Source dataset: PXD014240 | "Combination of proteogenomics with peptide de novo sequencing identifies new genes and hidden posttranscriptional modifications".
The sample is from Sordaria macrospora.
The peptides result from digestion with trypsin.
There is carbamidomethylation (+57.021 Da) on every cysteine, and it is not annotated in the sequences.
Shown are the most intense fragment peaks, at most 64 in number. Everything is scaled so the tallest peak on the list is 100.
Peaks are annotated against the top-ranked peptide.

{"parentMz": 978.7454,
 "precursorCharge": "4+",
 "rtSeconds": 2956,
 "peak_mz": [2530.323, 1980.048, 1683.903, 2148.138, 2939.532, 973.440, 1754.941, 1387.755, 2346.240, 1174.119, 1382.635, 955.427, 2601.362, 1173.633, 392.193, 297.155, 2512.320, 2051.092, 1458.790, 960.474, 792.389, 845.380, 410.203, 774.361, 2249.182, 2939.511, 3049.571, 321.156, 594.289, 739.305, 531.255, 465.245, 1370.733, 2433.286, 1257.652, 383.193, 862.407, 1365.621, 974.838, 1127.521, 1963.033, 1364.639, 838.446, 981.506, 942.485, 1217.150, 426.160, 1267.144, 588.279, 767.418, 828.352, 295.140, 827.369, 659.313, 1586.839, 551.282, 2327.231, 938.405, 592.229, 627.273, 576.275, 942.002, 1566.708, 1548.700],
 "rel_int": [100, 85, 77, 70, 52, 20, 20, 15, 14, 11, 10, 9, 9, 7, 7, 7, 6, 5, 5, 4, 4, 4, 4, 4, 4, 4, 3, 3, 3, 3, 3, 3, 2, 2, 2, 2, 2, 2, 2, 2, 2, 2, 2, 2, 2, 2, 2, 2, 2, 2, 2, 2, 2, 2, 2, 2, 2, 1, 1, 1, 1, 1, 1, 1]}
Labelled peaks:
297.155: int. AQP
383.193: int. PSPT
410.203: int. PGPSA
426.160: b5-NH3
465.245: int. PAPQA
531.255: int. PSFAQ
551.282: int. PSPTPA
627.273: b7
767.418: y7
827.369: b9-H2O
828.352: b9-NH3
845.380: b9
942.002: y18++
955.427: b10-H2O
973.440: b10
1127.521: b12
1173.633: y23++
1217.150: y24++
1365.621: b15-NH3
1370.733: y13-NH3
1382.635: b15
1387.755: y13
1458.790: y14
1548.700: b17-H2O
1566.708: b17
1586.839: y15
1683.903: y16
1754.941: y17
1963.033: y19-NH3
1980.048: y19
2051.092: y20
2148.138: y21
2249.182: y22
2346.240: y23
2433.286: y24
2512.320: y25-H2O
2530.323: y25
2601.362: y26
2939.532: y30
3049.571: y31-H2O
Best hit: QGEAGPSFAQPGPSAPSPTPAPQAPQAPPAQARPQAPQAR
Estimated confidence: 0.90
Runners-up: none found
Molecular formula: C170H263N53O54
Calculated monoisotopic mass: 3910.9463 Da
Error: +1.6 ppm
Matched intensity: 89%
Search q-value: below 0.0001
Species: Sordaria macrospora
Precursor neutral mass: 3910.952 Da
Residues the ladder does not order: Q1-S7, F8-A9, P11-G12, P13-S14, P28-R33, P34-R40